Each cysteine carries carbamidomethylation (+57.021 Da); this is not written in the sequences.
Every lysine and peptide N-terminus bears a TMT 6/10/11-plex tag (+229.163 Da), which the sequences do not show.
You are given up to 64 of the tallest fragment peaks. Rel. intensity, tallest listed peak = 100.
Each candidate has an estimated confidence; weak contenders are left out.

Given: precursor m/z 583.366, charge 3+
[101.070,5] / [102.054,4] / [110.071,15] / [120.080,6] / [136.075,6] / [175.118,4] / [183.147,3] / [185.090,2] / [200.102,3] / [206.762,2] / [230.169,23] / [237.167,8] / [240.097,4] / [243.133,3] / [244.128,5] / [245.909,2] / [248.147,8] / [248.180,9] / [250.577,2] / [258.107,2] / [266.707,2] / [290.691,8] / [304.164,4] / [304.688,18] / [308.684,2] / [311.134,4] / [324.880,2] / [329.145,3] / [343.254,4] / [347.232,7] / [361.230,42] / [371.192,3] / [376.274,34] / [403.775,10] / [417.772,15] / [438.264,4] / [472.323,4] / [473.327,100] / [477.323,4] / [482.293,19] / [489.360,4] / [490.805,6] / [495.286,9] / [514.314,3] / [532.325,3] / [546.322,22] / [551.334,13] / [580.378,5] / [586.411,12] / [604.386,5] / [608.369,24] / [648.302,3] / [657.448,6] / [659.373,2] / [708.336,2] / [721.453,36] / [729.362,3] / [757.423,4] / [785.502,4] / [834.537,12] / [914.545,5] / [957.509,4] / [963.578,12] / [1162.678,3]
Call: AHGLLIEQALPK (prob. 0.99)
Modified residues: only the fixed ones
Chemical formula: C75[13C]8H140N18[15N]2O20
Monoisotopic mass: 1747.0762 Da
Explained intensity: 77%
Cleavages seen: 10 of 11
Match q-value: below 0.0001
Protein match: 5'-nucleotidase (NT5C3A, A0ABI7WGX9)
Position in protein: 151-162
Annotated peaks:
y(1) 376.27
y(2) 473.33
y(2)²⁺ 237.17
y(3) 586.41
y(4) 657.45
y(5) 785.50
y(6) 914.55
y(7)²⁺ 514.31
b(2) 438.26
b(3) 495.29
b(3)²⁺ 248.15
b(4) 608.37
b(4)²⁺ 304.69
b(5) 721.45
b(5)²⁺ 361.23
b(6) 834.54
b(6)²⁺ 417.77
b(7) 963.58
b(7)²⁺ 482.29
b(8)²⁺ 546.32
b(9) 1162.68
a(4) 580.38
QA internal 200.10
EQ-H2O internal 240.10
IE internal 243.13
EQ internal 258.11
EQA-H2O internal 311.13
EQA internal 329.15
IEQ internal 371.19
imm(Q) 101.07
imm(E) 102.05
imm(H) 110.07
whole tag 230.17

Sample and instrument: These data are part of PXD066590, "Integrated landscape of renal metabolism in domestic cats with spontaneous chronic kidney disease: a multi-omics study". The sample originates from Felis catus. Recorded for this sample: material: kidney cortex. Enzyme: trypsin. Spectrometer: Orbitrap Fusion Lumos.